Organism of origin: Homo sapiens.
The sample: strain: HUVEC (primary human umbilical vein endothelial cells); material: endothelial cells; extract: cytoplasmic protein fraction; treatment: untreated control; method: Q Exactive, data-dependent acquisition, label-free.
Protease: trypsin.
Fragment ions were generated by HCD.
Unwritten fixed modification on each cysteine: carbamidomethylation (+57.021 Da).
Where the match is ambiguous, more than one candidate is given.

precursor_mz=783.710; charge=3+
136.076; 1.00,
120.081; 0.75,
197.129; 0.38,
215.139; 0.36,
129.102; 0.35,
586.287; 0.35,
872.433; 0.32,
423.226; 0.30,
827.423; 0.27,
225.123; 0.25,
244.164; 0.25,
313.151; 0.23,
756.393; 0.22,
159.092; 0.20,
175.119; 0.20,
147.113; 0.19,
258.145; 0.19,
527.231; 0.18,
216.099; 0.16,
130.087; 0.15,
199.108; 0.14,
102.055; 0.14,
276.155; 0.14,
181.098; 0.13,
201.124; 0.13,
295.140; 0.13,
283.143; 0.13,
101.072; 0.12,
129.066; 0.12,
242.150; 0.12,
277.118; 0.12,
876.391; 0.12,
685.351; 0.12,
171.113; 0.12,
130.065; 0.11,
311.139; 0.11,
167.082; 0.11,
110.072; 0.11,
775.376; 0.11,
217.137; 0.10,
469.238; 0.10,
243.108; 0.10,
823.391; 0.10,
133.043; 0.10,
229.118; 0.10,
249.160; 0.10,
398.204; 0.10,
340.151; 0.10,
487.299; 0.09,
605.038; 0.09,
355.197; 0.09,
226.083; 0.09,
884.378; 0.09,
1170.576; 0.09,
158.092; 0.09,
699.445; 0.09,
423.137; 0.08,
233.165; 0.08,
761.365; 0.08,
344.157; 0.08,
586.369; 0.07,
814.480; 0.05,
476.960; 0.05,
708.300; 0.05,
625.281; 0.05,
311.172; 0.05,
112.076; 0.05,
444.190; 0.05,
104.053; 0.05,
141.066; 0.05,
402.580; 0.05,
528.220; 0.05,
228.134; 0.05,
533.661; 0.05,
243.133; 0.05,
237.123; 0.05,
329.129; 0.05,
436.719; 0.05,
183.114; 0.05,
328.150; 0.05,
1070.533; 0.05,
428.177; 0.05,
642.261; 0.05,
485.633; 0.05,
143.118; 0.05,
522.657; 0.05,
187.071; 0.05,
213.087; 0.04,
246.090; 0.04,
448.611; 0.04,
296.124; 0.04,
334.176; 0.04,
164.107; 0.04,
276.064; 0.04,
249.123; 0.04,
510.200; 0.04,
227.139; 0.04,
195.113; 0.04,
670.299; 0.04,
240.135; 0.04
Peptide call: ELDPTNMTYITNQAAVYFEK picked at isotope +1 - 0.90
Theoretical neutral mass: 2347.1042 Da
Matched intensity: 61%
Backbone bonds with an ion: 10 of 19
Protein's organism: Homo sapiens
Neutral mass: 2348.108 Da (M+1 peak)
Order taken from the database: E1-L2, D3-N6, M7-I10, T11-Q13
Marked peaks:
- 147.11: y1
- 276.16: y2
- 423.23: y3
- 586.29: y4
- 685.35: y5
- 756.39: y6
- 827.42: y7
- 1170.58: y10
- 243.13: b2
- 670.30: b6
- 129.10: y1-H2O
- 130.09: y1-NH3
- 258.15: y2-H2O
- 334.18: y5-H2O++
- 469.24: y8-H2O++
- 225.12: b2-H2O
- 340.15: b3-H2O
- 884.38: b8-H2O
- 102.06: a1
- 215.14: a2
- 143.12: internal AV-CO
- 171.11: internal AV
- 181.10: internal PT-H2O
- 199.11: internal PT
- 201.12: internal LD-CO
- 213.09: internal DP
- 216.10: internal TN
- 229.12: internal LD
- 242.15: internal AAV
- 243.11: internal NQ
- 246.09: internal NM
- 249.12: internal FE-CO
- 277.12: internal FE
- 283.14: internal YF-CO
- 295.14: internal PTN-H2O
- 311.14: internal YF
- 313.15: internal PTN
- 344.16: internal TNQ
- 428.18: internal DPTN
- 444.19: internal PTNM
- 510.20: internal NMTY
- 708.30: internal PTNMTY
- 101.07: Q immonium
- 104.05: M immonium
- 120.08: F immonium
- 136.08: Y immonium